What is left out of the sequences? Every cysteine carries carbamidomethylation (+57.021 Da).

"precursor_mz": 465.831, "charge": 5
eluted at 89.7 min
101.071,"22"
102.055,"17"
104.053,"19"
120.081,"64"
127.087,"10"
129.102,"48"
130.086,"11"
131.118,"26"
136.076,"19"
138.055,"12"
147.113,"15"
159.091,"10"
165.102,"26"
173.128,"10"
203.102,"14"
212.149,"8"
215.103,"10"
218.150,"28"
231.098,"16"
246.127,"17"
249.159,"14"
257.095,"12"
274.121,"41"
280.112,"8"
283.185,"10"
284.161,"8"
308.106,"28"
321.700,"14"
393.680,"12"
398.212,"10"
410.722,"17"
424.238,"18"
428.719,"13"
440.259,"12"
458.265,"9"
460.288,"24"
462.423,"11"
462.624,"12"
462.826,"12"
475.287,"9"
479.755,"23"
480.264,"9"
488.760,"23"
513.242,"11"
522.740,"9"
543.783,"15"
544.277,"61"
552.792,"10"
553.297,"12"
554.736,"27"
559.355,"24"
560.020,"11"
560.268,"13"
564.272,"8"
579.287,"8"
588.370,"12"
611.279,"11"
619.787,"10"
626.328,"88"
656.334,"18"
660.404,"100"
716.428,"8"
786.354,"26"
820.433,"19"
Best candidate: AMKDEEKM(+15.99)ELQEMQLKEAK - toss-up, 60%; else AM(+15.99)KDEEKMELQEMQLKEAK - long shot, 20%; else AM(+15.99)KDEEKMEIQEMQLKEAK - long shot, 20%
Observed mass: 2324.119 Da
Peak identities for the first candidate:
101.071,"22" (Q immonium)
102.055,"17" (E immonium)
104.053,"19" (M immonium)
120.081,"64" (?)
127.087,"10" (?)
129.102,"48" (y1-H2O)
130.086,"11" (y1-NH3)
131.118,"26" (?)
136.076,"19" (?)
138.055,"12" (?)
147.113,"15" (y1)
159.091,"10" (?)
165.102,"26" (?)
173.128,"10" (?)
203.102,"14" (?)
212.149,"8" (?)
215.103,"10" (?)
218.150,"28" (y2)
231.098,"16" (?)
246.127,"17" (?)
249.159,"14" (?)
257.095,"12" (?)
274.121,"41" (?)
280.112,"8" (?)
283.185,"10" (?)
284.161,"8" (?)
308.106,"28" (?)
321.700,"14" (?)
393.680,"12" (?)
398.212,"10" (?)
410.722,"17" (?)
424.238,"18" (y7²⁺)
428.719,"13" (?)
440.259,"12" (?)
458.265,"9" (y4-NH3)
460.288,"24" (?)
462.423,"11" (p-NH3⁵⁺)
462.624,"12" (p-NH3⁵⁺ 13C)
462.826,"12" (p-NH3⁵⁺ 13C2)
475.287,"9" (y4)
479.755,"23" (y8-H2O²⁺)
480.264,"9" (?)
488.760,"23" (y8²⁺)
513.242,"11" (?)
522.740,"9" (?)
543.783,"15" (y9-H2O²⁺)
544.277,"61" (y9-NH3²⁺)
552.792,"10" (y9²⁺)
553.297,"12" (y9²⁺ 13C)
554.736,"27" (b9²⁺)
559.355,"24" (?)
560.020,"11" (?)
560.268,"13" (?)
564.272,"8" (?)
579.287,"8" (?)
588.370,"12" (y5)
611.279,"11" (b10²⁺)
619.787,"10" (?)
626.328,"88" (?)
656.334,"18" (?)
660.404,"100" (?)
716.428,"8" (y6)
786.354,"26" (?)
820.433,"19" (?)

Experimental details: The sample comes from Homo sapiens. Sample conditions: material: prostate tissue (FFPE radical prostatectomy); extract: whole cell protein extract, SAX fractionated; method: Super-SILAC spike-in reference, Q Exactive. Cleaved with trypsin. Precursors were fragmented using HCD.